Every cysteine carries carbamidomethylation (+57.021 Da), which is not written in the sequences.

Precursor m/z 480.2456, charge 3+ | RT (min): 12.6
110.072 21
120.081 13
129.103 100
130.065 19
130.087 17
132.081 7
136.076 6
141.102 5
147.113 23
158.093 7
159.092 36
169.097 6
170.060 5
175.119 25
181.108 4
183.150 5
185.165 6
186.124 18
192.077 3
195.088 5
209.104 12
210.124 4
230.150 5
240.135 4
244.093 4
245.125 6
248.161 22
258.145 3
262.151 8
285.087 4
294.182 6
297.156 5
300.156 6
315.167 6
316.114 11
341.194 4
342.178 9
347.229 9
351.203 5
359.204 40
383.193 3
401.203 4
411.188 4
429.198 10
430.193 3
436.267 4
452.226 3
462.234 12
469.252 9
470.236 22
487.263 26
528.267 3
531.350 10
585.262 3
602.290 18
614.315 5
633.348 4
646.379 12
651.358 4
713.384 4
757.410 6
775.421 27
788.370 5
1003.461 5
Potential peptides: {"KVAHGGTWDQPSR": 0.99}
Modifications: none
Chemical formula: C62H95N21O19
Precursor mass error: +2.5 ppm
Explained intensity: 37%
Bonds covered: 7 of 12
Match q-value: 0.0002
Protein match: Aldehyde dehydrogenase, dimeric NADP-preferring (Aldh3a1, P47739)
Organism: Mus musculus
Neutral mass: 1437.715 Da
Stretches of unproven order: K1-H4, G5-T7
Peak assignments: 110.07 [H immonium]; 141.10 [b3-H2O^2+]; 158.09 [y1-NH3]; 159.09 [W immonium]; 175.12 [y1]; 210.12 [b4-NH3^2+]; 245.13 [y2-NH3]; 262.15 [y2]; 341.19 [y3-H2O]; 342.18 [y3-NH3]; 359.20 [y3]; 436.27 [b4]; 469.25 [y4-H2O]; 470.24 [y4-NH3]; 487.26 [y4]; 585.26 [y5-NH3]; 602.29 [y5]; 633.35 [b7-H2O]; 651.36 [b7]; 788.37 [y6]; 1003.46 [y9]
Probably mixed in: GKEDALVTK, 2+, precursor 480.77. Ions: 147.11 [y1]; 186.12 [b2]; 248.16 [y2]; 315.17 [b3]; 347.23 [y3]; 430.19 [b4]; 531.35 [y5]; 614.32 [b6]; 646.38 [y6]; 713.38 [b7]; 775.42 [y7]

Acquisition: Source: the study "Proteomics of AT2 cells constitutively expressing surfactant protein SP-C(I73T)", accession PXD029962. In terms of species, the sample is from Mus musculus. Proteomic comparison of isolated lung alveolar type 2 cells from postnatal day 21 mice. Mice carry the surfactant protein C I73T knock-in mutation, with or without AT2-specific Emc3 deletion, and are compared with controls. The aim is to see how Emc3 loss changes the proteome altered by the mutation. For digestion, trypsin was used. Instrument: Q Exactive HF, HCD.